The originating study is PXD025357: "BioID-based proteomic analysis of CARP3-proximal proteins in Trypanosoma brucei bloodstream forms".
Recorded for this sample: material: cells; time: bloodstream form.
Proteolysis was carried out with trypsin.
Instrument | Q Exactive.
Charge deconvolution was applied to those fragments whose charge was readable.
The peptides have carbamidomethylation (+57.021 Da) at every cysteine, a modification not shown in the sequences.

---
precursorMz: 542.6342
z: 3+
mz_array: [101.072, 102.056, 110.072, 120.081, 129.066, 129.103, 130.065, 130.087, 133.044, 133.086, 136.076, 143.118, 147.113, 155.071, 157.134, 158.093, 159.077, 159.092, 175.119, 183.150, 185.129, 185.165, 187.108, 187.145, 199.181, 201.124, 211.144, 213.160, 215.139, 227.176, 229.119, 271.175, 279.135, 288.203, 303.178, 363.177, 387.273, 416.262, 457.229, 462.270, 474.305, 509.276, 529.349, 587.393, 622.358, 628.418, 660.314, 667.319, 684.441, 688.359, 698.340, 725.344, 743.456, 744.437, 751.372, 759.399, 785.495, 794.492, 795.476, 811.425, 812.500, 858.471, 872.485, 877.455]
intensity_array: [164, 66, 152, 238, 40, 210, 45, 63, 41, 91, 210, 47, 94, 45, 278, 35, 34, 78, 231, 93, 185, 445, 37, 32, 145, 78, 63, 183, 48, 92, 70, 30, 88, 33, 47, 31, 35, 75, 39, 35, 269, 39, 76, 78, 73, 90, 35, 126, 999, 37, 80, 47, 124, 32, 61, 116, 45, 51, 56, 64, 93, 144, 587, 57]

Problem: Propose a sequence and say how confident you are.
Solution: ALVEENSAQPISVIR (very high, 99%)

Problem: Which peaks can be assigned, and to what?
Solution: {"y1": 175.119, "y2": 288.203, "y3": 387.273, "y4": 474.305, "y5": 587.393, "y6": 684.441, "y7": 812.500, "b2": 185.129, "y1-NH3": 158.093, "y2-NH3": 271.175, "y7-H2O": 794.492, "y7-NH3": 795.476, "b7-H2O": 725.344, "a2": 157.134, "immonium Q": 101.072, "immonium E": 102.056}

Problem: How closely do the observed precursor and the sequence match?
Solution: Taking 542.6334 as the calculated m/z, the error equals +1.4 ppm.

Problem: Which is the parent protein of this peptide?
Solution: Calcium-transporting ATPase (Tb08.29O4.320, Q57VN6), residues 187 to 201 (not unique: other genes encoding it, 2).